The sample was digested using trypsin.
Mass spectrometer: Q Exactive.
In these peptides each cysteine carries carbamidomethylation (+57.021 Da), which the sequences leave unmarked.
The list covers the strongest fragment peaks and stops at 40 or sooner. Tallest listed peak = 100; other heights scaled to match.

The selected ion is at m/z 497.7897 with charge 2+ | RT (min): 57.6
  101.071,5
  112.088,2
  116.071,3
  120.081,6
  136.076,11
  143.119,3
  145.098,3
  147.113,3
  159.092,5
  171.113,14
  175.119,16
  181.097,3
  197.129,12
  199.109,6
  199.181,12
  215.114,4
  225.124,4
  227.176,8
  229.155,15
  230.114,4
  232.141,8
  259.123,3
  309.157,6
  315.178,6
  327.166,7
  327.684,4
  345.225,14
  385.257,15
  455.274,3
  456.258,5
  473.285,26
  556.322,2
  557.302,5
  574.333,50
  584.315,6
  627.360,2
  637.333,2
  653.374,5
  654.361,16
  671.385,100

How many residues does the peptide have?
9 amino acid residues.

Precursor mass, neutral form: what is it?
The m/z less the proton mass (1.00728), all multiplied by 2, is 993.565 Da.

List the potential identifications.
(pyro)-QLVPTQLGR (confidence 0.99)

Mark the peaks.
101.071 = imm Q; 112.088 = imm R-NH3; 143.119 = int. LG-CO; 171.113 = int. LG; 175.119 = y1; 181.097 = int. PT-H2O; 197.129 = a2; 199.109 = int. PT; 215.114 = y2-NH3; 225.124 = b2; 230.114 = int. TQ; 232.141 = y2; 309.157 = int. PTQ-H2O; 327.166 = int. PTQ; 327.684 = y6-NH3(2+); 345.225 = y3; 455.274 = y4-H2O; 456.258 = y4-NH3; 473.285 = y4; 556.322 = y5-H2O; 557.302 = y5-NH3; 574.333 = y5; 653.374 = y6-H2O; 654.361 = y6-NH3; 671.385 = y6